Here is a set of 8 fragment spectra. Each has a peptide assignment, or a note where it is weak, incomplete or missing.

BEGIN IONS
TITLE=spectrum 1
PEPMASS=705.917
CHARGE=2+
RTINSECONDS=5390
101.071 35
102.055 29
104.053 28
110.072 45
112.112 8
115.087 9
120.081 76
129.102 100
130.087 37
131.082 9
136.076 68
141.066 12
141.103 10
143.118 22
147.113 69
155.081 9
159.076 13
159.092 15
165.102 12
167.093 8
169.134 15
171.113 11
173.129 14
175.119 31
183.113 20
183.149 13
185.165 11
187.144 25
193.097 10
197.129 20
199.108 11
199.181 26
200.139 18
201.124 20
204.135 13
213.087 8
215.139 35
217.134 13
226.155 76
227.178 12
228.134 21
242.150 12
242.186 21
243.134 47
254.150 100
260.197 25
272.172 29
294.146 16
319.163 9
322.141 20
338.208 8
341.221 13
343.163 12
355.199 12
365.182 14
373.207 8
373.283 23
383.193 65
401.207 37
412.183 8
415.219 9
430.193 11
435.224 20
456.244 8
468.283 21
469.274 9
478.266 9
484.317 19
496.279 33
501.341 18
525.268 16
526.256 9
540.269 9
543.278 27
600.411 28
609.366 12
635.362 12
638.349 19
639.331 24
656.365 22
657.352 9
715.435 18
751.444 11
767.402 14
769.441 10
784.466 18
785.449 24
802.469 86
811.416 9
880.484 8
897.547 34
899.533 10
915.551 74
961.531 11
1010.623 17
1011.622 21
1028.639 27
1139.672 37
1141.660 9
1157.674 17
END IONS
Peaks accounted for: y1 +K 147.113; y2 +I 260.197; y3 +L 373.283; y4 +Q 501.341; y5 +V 600.411; y6 +D 715.435; y7 +S 802.469; y8 +L 915.551; y9 +I 1028.639; y10 +E[-18.0106] 1139.672; b2 +GT 159.076; b4 +IE[-18.0106] 383.193; b5 +I 496.279; b6 +L 609.366; b8 +SD 811.416; y1-18 129.102; y1-17 130.087; y2-18 242.186; y4-17 484.317; y7-18 784.466; y7-17 785.449; y8-18 897.547; y9-18 1010.623; y9-17 1011.622; b2-18 141.066; b3-18 254.150; b4-18 365.182; b5-18 478.266; a2 131.082; a4 355.199; a5 468.283; int(IE[-18.0106]I) 338.208; int(VQL) 341.221; int(DVQ) 343.163; int(LSDV) 415.219; int(SDVQ) 430.193; int(DVQL) 456.244; immonium Q 101.071
Proposed sequence: GTIE[-18.0106]ILSDVQLIK
Reliability: likely
Other contenders: GT[-18.0106]IEILSDVQLIK (unlikely)

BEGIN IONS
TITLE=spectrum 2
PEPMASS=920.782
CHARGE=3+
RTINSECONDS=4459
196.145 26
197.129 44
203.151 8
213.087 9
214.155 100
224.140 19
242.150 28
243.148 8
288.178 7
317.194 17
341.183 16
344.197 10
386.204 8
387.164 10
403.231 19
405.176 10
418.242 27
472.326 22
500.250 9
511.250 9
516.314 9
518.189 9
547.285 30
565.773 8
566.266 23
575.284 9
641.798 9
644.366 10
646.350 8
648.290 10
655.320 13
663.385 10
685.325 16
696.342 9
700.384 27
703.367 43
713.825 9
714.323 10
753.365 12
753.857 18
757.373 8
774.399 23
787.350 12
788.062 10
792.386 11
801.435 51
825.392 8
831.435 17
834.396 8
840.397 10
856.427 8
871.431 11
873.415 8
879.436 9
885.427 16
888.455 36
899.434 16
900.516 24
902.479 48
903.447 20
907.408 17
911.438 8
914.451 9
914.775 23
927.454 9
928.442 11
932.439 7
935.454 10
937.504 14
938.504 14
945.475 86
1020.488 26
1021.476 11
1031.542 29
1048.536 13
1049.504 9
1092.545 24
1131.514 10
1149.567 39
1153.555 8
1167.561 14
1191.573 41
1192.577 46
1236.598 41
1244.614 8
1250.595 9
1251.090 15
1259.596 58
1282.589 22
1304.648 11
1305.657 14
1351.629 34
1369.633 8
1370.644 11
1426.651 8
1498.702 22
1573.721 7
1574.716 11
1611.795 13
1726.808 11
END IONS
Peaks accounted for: no assignments
Proposed sequence: no peptide assigned

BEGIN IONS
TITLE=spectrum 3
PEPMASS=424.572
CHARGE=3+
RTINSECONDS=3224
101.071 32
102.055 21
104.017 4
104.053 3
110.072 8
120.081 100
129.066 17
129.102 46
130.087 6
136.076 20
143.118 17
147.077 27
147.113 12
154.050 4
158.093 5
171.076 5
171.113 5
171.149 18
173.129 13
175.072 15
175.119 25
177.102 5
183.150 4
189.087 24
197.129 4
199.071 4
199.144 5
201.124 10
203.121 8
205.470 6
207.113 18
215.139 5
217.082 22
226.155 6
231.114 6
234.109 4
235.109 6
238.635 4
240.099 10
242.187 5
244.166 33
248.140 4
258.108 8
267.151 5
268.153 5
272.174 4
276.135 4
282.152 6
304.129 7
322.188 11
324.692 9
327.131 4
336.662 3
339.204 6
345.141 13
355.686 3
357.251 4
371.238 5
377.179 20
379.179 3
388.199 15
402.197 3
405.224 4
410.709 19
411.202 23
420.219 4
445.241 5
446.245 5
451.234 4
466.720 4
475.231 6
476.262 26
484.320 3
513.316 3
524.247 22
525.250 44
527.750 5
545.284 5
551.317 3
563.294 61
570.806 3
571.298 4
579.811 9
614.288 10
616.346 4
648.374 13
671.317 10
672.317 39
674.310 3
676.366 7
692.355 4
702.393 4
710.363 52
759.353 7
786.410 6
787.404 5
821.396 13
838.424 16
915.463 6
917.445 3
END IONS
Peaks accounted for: y1 +K 147.113; y2 +P 244.166; y3 +I 357.251; y7 917.445; y9^2 +KL 579.811; b2 +IK 242.187; b6 787.404; b7 +Q 915.463; y1-18 129.102; y1-17 130.087; y2-18 226.155; y9-18^2 570.806; y9-17^2 571.298; immonium Q 101.071; immonium E 102.055
Proposed sequence: IKLEC[+57.0215]E[+14.0157]QIPK
Reliability: unlikely
Other contenders: IKLE[+14.0157]C[+57.0215]EQIPK (unlikely)

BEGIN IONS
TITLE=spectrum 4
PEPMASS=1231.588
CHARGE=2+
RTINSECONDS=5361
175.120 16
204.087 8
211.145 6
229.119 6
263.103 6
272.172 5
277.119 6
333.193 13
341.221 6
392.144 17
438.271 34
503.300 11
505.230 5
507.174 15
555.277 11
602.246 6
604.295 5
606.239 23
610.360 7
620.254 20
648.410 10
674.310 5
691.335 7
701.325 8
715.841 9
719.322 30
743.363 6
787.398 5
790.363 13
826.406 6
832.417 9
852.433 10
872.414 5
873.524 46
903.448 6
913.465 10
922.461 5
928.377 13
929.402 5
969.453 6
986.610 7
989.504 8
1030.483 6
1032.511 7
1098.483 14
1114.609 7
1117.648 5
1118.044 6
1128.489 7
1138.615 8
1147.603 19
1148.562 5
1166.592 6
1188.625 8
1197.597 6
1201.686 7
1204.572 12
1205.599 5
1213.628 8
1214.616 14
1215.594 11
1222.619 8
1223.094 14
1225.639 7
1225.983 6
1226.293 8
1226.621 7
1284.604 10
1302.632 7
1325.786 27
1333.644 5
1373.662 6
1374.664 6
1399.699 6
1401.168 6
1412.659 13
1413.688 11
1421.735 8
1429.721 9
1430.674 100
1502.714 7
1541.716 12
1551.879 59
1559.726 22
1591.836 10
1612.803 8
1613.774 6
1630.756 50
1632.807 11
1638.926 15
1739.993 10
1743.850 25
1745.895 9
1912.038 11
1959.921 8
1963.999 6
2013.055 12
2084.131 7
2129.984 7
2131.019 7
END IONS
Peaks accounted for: y2 +WK 333.193; y4 +GI 503.300; y7 +SFD 852.433; y10 +GTH[+57.0215] 1204.572; y11 +E 1333.644; y12 +P 1430.674; y12^2 715.841; y13 +E 1559.726; y14 +A 1630.756; y15 +I 1743.850; y15^2 872.414; b2 +ID 229.119; b4 +FE 505.230; b5 +D 620.254; b6 +V 719.322; b7 +I 832.417; b8 +A 903.448; b19 2129.984; y12-18 1412.659; y13-18 1541.716; b5-18 602.246; b6-18 701.325; a6 691.335; int(DFE) 392.144; int(DFED) 507.174
Proposed sequence: IDFEDVIAEPEGTH[+57.0215]SFDGIWK
Reliability: possible
Other contenders: IDFEDVIAEPE[+57.0215]GTHSFDGIWK (unlikely)

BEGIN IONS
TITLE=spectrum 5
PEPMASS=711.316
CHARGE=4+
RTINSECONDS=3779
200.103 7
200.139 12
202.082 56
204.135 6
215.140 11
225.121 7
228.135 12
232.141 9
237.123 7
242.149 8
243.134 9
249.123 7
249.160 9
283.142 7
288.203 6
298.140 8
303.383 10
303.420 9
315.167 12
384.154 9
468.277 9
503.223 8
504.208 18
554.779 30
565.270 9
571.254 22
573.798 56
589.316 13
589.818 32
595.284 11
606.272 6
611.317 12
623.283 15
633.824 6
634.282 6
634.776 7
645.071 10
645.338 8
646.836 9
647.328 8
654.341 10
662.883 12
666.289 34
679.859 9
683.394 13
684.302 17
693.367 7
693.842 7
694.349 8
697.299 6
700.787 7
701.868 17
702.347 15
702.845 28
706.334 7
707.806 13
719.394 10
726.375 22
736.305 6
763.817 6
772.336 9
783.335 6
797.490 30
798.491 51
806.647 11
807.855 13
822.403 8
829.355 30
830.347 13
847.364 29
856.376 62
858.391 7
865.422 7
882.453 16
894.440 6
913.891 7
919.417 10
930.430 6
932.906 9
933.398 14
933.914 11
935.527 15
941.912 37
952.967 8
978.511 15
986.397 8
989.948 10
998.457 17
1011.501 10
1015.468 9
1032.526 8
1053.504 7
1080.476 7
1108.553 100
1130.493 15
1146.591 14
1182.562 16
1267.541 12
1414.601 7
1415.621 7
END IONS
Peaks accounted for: y4 589.316; y5 +H 726.375; y8 +SSD 1015.468; y9 +D 1130.493; y10 +H 1267.541; y10^2 634.282; y11 +F 1414.601; y11^2 707.806; y12^2 +E 772.336; y13^2 +A 807.855; y14^2 +P 856.376; y14^3 571.254; y16^2 +GN 941.912; y17^2 +L 998.457; b2 +QA 200.103; b6 684.302; b7 +Y 847.364; y12-17^2 763.817; y16-18^2 932.906; y16-17^2 933.398; y17-17^2 989.948; b3-18 283.142; b5-18 503.223; b5-17 504.208; b6-18 666.289; b7-18 829.355; b7-17 830.347; int(PAE) 298.140; int(YGY) 384.154; int(PAEFHD) 697.299
Proposed sequence: QATYGYYLGNPAEFHDSSDHH[+57.0215]TFK
Reliability: likely
Other contenders: -

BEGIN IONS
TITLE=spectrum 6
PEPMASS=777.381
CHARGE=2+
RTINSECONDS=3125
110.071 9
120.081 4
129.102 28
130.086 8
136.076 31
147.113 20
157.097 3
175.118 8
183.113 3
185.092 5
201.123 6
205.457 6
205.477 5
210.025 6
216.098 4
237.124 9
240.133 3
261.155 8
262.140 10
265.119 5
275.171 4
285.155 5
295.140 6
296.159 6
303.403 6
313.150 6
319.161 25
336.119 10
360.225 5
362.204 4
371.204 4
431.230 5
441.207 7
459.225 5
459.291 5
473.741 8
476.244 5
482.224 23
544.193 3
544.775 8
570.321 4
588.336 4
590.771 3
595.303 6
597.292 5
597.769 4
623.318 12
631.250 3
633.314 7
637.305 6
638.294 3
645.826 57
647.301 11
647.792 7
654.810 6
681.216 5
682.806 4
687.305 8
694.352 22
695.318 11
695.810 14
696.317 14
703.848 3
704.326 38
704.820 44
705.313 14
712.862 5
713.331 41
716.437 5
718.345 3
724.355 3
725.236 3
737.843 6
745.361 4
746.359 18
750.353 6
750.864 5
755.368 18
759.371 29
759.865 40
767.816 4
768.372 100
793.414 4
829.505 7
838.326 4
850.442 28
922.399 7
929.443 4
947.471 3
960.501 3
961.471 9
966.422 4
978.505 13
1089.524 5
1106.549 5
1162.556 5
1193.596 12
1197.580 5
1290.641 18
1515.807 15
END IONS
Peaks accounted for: y1 +K 147.113; y2 +N 261.155; y3 +V 360.225; y4 +V 459.291; y5 +E 588.336; y6 +K 716.437; y10 1197.580; y12^2 +VQ 712.862; b6 725.236; b7 +L 838.326; b8 +K 966.422; b10^2 +EV 597.769; b11^2 +V 647.301; b12^2 +N 704.326; y1-18 129.102; y1-17 130.086; y5-18 570.321; y11-17^2 654.810; y12-18^2 703.848; b11-18^2 638.294; b12-18^2 695.318; b12-17^2 695.810; a2 201.123; prec-18^2 768.372; b12-17^2 13C 696.317
Proposed sequence: EVQTNDLKEVVNK plus a calcium ion in place of two protons (+37.947 Da), site not determined
Reliability: probable
Other contenders: -
Taxon: Homo sapiens

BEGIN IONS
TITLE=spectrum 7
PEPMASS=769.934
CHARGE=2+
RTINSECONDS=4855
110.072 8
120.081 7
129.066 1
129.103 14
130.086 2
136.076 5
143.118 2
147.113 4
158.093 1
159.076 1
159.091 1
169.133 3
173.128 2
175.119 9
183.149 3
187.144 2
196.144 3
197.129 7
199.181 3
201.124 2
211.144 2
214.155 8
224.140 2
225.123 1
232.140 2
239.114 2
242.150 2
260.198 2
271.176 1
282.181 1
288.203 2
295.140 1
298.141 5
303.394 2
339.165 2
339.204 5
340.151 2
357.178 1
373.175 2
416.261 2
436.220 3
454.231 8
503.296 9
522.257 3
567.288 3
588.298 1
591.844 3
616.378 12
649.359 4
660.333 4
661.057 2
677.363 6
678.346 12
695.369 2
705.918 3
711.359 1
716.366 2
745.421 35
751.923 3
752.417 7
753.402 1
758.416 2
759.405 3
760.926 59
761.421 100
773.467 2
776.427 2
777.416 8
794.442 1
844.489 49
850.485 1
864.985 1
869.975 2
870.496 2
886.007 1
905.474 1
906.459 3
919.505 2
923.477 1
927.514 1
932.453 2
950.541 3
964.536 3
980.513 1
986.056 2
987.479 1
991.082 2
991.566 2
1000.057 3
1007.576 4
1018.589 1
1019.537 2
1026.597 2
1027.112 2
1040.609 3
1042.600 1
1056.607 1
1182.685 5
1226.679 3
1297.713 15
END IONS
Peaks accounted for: y1 +R 175.119; y2 +L 288.203; y3 +Q 416.261; y4 +S 503.296; y5 +L 616.378; y6 +E 745.421; y7 +V 844.489; y10 +D[-18.0106]LK 1182.685; y10^2 591.844; y11 +D 1297.713; y11^2 649.359; b2 +QL 242.150; b3 +D 357.178; b6 +D[-18.0106]LK 695.369; b7 +V 794.442; b8 +E 923.477; y1-17 158.093; y2-17 271.176; b2-18 224.140; b2-17 225.123; b3-18 339.165; b3-17 340.151; b6-18 677.363; b6-17 678.346; b7-18 776.427; b7-17 777.416; b8-18 905.474; b8-17 906.459; b9-17 1019.537; a2 214.155; prec-18^2 760.926; prec-17^2 761.421; int(LS-28) 173.128; int(LS) 201.124; int(D[-18.0106]LK) 339.204; int(DD[-18.0106]LK) 454.231
Proposed sequence: QLDD[-18.0106]LKVELSQLR
Reliability: probable
Other contenders: -
Modified residues: dehydration on D4
Backbone bonds with an ion: 9 of 12
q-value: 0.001
Taxon: Homo sapiens

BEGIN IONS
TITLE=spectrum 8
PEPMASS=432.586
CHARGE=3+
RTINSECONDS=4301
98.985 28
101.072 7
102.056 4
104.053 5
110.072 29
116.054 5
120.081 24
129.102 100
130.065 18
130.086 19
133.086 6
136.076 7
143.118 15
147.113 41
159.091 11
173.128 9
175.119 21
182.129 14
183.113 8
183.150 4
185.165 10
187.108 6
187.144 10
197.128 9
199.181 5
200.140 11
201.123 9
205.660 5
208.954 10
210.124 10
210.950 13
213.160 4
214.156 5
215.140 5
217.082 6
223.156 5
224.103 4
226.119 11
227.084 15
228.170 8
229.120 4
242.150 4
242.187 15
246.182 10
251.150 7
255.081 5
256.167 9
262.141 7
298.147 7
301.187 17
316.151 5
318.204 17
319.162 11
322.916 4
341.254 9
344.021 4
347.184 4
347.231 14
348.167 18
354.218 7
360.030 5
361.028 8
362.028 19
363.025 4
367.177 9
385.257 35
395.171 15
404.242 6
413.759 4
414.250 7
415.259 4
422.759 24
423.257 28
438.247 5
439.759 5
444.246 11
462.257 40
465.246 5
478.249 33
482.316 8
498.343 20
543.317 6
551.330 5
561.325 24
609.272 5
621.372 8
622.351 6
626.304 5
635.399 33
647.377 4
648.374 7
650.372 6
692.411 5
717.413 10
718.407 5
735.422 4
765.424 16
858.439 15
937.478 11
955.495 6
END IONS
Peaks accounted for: y1 +K 147.113; y2 +V 246.182; y3 +T 347.231; y4 +D 462.257; y5 +V 561.325; y7 +E[-18.0106]W 858.439; y8 +P 955.495; y8^2 478.249; b2 +LK 242.187; b3 +V 341.254; b6 +PE[-18.0106]W 735.422; y1-18 129.102; y1-17 130.086; y2-18 228.170; y4-18 444.246; y5-18 543.317; y8-18 937.478; b6-18 717.413; prec^2 648.374; int(VDT) 316.151; int(PE[-18.0106]W) 395.171; int(PE[-18.0106]WVD) 609.272; immonium W 159.091
Proposed sequence: LKVPE[-18.0106]WVDTVK
Reliability: probable
Other contenders: -
Modified residues: dehydration on E5
Backbone bonds with an ion: 8 of 10
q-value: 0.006
Taxon: Homo sapiens

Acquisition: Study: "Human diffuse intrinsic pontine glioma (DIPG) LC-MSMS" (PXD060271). Organism of origin: Homo sapiens. Sample conditions: material: cells; extract: anti-Flag immunoprecipitation. Proteolysis was carried out with trypsin. Mass spectrometer Q Exactive HF, fragmentation HCD.